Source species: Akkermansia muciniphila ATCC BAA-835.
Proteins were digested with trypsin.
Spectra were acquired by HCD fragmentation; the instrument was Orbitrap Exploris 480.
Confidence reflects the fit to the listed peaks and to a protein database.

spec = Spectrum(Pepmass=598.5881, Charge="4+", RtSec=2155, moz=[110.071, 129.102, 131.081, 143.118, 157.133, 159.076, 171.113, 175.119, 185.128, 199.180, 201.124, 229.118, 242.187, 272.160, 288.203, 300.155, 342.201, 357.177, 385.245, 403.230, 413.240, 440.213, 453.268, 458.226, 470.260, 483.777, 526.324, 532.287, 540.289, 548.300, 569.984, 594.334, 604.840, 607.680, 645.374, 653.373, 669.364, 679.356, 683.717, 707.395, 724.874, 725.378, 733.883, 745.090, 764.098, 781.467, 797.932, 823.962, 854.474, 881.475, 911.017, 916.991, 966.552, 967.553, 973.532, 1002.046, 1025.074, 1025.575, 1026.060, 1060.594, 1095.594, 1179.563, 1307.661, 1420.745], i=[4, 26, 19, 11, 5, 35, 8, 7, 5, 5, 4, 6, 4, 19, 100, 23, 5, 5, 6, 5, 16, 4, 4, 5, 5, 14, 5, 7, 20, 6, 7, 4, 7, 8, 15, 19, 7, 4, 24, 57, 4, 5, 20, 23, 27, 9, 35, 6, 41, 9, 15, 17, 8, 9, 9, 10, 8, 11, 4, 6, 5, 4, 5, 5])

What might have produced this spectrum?
TGLADLIIKEELEGQKIHDIR, probability 0.99

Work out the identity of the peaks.
110.07 -> imm(H), 131.08 -> a2, 143.12 -> int. GL-CO, 157.13 -> int. LA-CO, 159.08 -> b2, 171.11 -> int. GL, 175.12 -> y1, 185.13 -> int. LA, 201.12 -> int. DL-CO, 229.12 -> int. DL, 242.19 -> int. IK, 272.16 -> b3, 288.20 -> y2, 300.16 -> int. LAD, 342.20 -> int. DLI, 357.18 -> int. GLAD, 403.23 -> y3, 413.24 -> int. LADL, 440.21 -> b5-H2O, 458.23 -> b5, 483.78 -> y8++, 532.29 -> y13+++, 540.29 -> y4, 548.30 -> y9++, 569.98 -> y14+++, 594.33 -> parent-NH3++++, 604.84 -> y10++, 607.68 -> y15+++, 645.37 -> y16+++, 653.37 -> y5, 669.36 -> y11++, 683.72 -> y17+++, 707.40 -> y18+++, 724.87 -> y12-H2O++, 725.38 -> y12-NH3++, 733.88 -> y12++, 745.09 -> y19+++, 764.10 -> y20+++, 781.47 -> y6, 797.93 -> y13++, 854.47 -> y14++, 911.02 -> y15++, 966.55 -> y8, 967.55 -> y16++, 1025.07 -> y17++, 1025.58 -> y17++ isotope, 1060.59 -> y18++, 1095.59 -> y9